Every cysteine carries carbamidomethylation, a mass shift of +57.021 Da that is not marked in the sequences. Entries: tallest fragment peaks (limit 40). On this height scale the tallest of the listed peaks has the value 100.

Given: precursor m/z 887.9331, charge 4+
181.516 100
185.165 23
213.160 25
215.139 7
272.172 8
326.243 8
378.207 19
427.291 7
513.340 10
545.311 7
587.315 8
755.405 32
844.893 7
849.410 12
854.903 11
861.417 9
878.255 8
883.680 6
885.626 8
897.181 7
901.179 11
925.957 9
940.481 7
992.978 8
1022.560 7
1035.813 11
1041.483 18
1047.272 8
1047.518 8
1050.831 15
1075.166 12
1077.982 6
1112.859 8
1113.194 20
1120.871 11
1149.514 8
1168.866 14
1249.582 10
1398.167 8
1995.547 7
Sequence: LVITPLTDRCYMTLMSAMHM[Oxidation]NLGGAPAGPAGTGK
Match confidence: 20%
Also possible: LVITPLTDRCYMTLMSAM[Oxidation]HMNLGGAPAGPAGTGK (20%); LVITPLTDRCYMTLM[Oxidation]SAMHMNLGGAPAGPAGTGK (15%)
Positional isomers that this scan does not fully resolve.
Fragment assignments (best match): 185.165 -> a2 | 213.160 -> b2 | 326.243 -> b3 | 378.207 -> y9^2 | 427.291 -> b4 | 587.315 -> y7 | 755.405 -> y9 | 883.680 -> precursor-NH3^4 | 940.481 -> y12 | 992.978 -> y21^2 | 1041.483 -> y30^3 | 1075.166 -> y31^3 | 1112.859 -> y32^3 | 1113.194 -> y32^3 13C

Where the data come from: Taxon: Chlamydomonas reinhardtii. Sample details: strain: CC-4422 (dhc1b-3, mt+); genotype: dhc1b-3 temperature-sensitive dynein-2 heavy chain mutant; material: cilia; treatment: 34 °C for 10 hours, in situ DSSO cross-linking; medium: Tris-acetate-phosphate (TAP); extract: DSSO cross-linked peptides, size exclusion chromatography fraction; fraction: SEC B2. The protein sample was treated with trypsin for digestion. Instrument: Orbitrap Eclipse.